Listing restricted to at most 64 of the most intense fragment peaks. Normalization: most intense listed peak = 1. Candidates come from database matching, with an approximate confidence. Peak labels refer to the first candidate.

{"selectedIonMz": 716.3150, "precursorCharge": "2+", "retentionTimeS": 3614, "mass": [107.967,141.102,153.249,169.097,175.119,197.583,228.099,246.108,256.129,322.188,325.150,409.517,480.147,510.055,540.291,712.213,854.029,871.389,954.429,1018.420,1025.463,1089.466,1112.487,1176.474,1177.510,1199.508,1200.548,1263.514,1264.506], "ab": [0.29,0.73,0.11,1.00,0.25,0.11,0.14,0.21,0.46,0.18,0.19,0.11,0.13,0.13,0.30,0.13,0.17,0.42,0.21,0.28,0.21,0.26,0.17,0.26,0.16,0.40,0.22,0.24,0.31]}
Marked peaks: y1 = 175.119 | y2 = 322.188 | y4 = 540.291 | y7 = 871.389 | y8 = 1018.420 | y9 = 1089.466 | y11 = 1263.514 | b2 = 169.097 | b3 = 256.129 | y8-CH4SO = 954.429 | y9-CH4SO = 1025.463 | b4-H2O = 325.150 | a2 = 141.102 | internal-ASS-H2O = 228.099 | internal-ASS = 246.108
Rank 1: PASSAM(ox)SEDFAFR (very high)
Modified residues: oxidation on M6; Elemental formula: C61H90N16O22S; Precursor error: +1.3 ppm; Matched intensity: 65%; Backbone bonds with an ion: 8 of 12; Order not shown by the fragments: P1-A2, S7-D9, F10-A11

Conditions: Species listed for the study: Physcomitrium patens and Arabidopsis thaliana. Cleaved with trypsin. Spectrometer: Q Exactive.